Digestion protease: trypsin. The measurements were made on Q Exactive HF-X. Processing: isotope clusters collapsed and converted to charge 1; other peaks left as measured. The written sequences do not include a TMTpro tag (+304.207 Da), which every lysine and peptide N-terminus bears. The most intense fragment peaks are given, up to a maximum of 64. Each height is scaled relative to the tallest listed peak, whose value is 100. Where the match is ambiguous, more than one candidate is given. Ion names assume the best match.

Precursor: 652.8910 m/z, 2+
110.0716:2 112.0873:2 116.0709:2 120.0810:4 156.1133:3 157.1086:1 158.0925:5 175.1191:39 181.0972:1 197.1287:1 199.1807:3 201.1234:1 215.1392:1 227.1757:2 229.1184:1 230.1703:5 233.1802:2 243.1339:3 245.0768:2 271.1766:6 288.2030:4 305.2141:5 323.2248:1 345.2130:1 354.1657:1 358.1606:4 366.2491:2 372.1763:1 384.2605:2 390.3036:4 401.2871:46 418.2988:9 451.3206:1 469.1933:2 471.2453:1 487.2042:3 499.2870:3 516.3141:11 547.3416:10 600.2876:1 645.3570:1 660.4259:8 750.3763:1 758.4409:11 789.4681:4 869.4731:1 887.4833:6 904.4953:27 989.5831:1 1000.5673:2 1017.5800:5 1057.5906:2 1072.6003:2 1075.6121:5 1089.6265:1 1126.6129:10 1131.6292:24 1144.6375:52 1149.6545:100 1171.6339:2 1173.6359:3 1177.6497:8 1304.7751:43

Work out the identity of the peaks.
112.0873 immonium R-NH3 | 157.1086 y1-H2O | 158.0925 y1-NH3 | 175.1191 y1 | 271.1766 y2-NH3 | 288.2030 y2 | 305.2141 tag ion | 354.1657 internal ELE-H2O | 358.1606 internal LED | 372.1763 internal ELE | 384.2605 y3-NH3 | 390.3036 a1 | 401.2871 y3 | 418.2988 b1 | 471.2453 internal LEDL | 487.2042 internal ELED | 499.2870 y4-NH3 | 516.3141 y4 | 547.3416 b2 | 645.3570 y5 | 660.4259 b3 | 758.4409 y6 | 789.4681 b4 | 869.4731 y7-H2O | 887.4833 y7 | 904.4953 b5 | 989.5831 a6 | 1017.5800 b6 | 1304.7751 precursor

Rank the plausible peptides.
1. IELEDLLR - 0.99